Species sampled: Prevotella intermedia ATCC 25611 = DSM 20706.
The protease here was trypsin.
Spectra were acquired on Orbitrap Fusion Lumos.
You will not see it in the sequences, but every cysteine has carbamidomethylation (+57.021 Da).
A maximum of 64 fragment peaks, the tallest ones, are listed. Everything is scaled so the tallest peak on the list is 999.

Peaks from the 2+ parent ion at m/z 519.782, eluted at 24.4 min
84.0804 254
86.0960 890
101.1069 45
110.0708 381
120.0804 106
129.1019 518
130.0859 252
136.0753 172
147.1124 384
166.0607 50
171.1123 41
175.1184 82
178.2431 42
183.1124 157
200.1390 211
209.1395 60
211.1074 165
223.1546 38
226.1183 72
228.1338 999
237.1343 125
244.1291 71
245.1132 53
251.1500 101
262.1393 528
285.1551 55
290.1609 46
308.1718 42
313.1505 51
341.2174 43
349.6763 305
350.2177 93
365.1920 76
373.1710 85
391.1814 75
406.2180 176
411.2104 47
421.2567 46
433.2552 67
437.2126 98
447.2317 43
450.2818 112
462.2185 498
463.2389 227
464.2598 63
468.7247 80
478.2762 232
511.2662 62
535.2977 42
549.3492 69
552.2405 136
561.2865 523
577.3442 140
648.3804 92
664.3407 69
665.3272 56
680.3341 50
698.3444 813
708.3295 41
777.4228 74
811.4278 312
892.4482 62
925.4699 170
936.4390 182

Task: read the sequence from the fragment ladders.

The precursor at m/z 519.782, charge 2+, has a neutral mass of 1037.549 Da.

Series: y; read from: C-terminus; start: water plus a proton (19.018):
y1 147.1124: +128.0946 = K
y2 262.1393: +115.0269 = D
y3 391.1814: +129.0421 = E
y4 462.2185: +71.0371 = A
y5 561.2865: +99.0680 = V
y6 698.3444: +137.0579 = H
y7 811.4278: +113.0834 = L/I
y8 925.4699: +114.0421 = N
From the last y ion to the intact peptide (MH+): 113.09 = L/I

b series read N-terminus first; origin at a proton (1.007):
b2 228.1338: +227.1265 = a gap, perhaps A + R, or L/I + N, or Q + V
b3 341.2174: +113.0836 = L/I
b4 478.2762: +137.0588 = H
b5 577.3442: +99.0680 = V
b6 648.3804: +71.0362 = A
b7 777.4228: +129.0424 = E
b8 892.4482: +115.0254 = D
Taking water and the last b ion from MH+ leaves 128.10 = K

Calculated mass 1037.551 Da; matched peptide LNIHVAEDK. The mass differences alone cannot distinguish L from I.

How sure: very high
Peak labels: K-NH3 immonium = 84.0804; L/I immonium = 86.0960; K immonium = 101.1069; H immonium = 110.0708; y1-H2O = 129.1019; y1-NH3 = 130.0859; y1 = 147.1124; int. VA = 171.1123; a2 = 200.1390; int. HV-CO = 209.1395; b2-NH3 = 211.1074; int. IH-CO = 223.1546; b2 = 228.1338; int. HV = 237.1343; y2-H2O = 244.1291; y2-NH3 = 245.1132; int. IH = 251.1500; y2 = 262.1393; int. HVA = 308.1718; b3 = 341.2174; y6++ = 349.6763; int. IHV = 350.2177; int. NIH = 365.1920; y3-H2O = 373.1710; y3 = 391.1814; y7++ = 406.2180; int. IHVA = 421.2567; int. HVAE = 437.2126; a4 = 450.2818; y4 = 462.2185; y8++ = 463.2389; int. NIHV = 464.2598; b4 = 478.2762; parent-NH3++ = 511.2662; a5 = 549.3492; y5 = 561.2865; b5 = 577.3442; b6 = 648.3804; y6-H2O = 680.3341; y6 = 698.3444; b7 = 777.4228; y7 = 811.4278; b8 = 892.4482; y8 = 925.4699